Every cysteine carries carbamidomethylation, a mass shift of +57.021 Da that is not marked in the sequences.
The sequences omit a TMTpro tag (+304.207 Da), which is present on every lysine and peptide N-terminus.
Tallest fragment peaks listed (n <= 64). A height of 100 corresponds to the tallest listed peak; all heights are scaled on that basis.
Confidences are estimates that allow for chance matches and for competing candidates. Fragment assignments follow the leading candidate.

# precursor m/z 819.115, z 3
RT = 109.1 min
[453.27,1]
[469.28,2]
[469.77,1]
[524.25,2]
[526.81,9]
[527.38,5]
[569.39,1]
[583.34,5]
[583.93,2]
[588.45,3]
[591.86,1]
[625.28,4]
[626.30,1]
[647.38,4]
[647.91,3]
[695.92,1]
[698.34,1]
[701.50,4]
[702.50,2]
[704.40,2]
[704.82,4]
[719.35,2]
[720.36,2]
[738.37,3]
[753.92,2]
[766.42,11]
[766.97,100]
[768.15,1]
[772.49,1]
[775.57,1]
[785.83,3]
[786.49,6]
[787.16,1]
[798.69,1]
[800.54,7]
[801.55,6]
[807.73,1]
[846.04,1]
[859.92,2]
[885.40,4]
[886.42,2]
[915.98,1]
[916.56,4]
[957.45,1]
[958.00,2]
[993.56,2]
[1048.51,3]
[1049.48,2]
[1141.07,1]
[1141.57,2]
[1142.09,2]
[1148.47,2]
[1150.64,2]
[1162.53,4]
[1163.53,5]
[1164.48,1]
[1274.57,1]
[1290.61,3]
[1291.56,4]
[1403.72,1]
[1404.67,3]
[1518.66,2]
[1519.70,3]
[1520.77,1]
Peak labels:
y4+	524.25
y5+	625.28
y6+	738.37
y7+	885.40
y8+	1048.51
y9+	1162.53
y10+	1290.61
y11+	1403.72
b3+	588.45
b4+	701.50
b5+	800.54
b7++	526.81
b8++	583.34
b9++	647.38
b12++	859.92
b17++	1141.57
y5+ 13C	626.30
y7+ 13C	886.42
y8+ 13C	1049.48
Possible peptides:
- AVLLVHDLQNYFLTAYDR: almost certain, 99%
Modifications: only the fixed ones
Elemental formula: C108[13C]7H176N26[15N]2O31
Theoretical neutral mass: 2454.3232 Da
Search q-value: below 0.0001
Species: Streptomyces formicae
Neutral mass: 2454.323 Da

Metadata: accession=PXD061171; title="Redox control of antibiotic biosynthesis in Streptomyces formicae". Species: Streptomyces formicae. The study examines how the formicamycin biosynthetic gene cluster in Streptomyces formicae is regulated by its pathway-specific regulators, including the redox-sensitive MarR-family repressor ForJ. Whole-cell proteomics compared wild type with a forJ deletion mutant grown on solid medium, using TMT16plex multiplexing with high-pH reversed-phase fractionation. Recorded for this sample: material: whole-cell biomass; medium: SFM agar; time: 5 days growth. The protein sample was treated with trypsin for digestion. Precursors were fragmented using CID; instrument: Orbitrap Eclipse. Low-resolution MS/MS; allow 0.5 m/z on fragment masses.